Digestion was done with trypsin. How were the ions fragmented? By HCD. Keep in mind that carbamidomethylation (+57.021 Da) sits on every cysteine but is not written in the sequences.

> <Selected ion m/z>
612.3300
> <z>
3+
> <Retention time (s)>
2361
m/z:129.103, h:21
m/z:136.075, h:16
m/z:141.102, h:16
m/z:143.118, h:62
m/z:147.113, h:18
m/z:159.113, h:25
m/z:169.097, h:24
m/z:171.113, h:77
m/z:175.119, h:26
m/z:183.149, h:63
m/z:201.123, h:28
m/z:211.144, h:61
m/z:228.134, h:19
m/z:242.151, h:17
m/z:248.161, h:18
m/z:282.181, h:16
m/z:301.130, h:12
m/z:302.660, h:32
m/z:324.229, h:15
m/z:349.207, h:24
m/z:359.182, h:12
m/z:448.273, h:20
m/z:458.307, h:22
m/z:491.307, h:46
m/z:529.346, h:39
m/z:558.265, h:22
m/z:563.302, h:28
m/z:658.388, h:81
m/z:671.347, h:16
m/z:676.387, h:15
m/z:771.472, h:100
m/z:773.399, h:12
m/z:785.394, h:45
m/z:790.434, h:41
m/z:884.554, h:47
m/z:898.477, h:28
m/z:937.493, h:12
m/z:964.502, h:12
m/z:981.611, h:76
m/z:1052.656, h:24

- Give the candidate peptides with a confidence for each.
  SVYHALNLFNLDVTTK [99%]

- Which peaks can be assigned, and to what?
  129.103,y1-H2O
136.075,immonium Y
147.113,y1
159.113,a2
169.097,b2-H2O
248.161,y2
349.207,y3
448.273,y4
558.265,b5
563.302,y5
671.347,b6
676.387,y6
773.399,y7-NH3
785.394,b7
790.434,y7
898.477,b8
937.493,y8

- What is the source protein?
  V-type proton ATPase subunit a (EmuJ_000227800, A0A087W1M9), residues 335 to 350.

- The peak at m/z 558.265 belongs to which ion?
  The ion observed at m/z 558.265 is b5. It represents the first 5 residues (SVYHA), charge 1+.

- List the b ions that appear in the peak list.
  b5, b6, b7 and b8.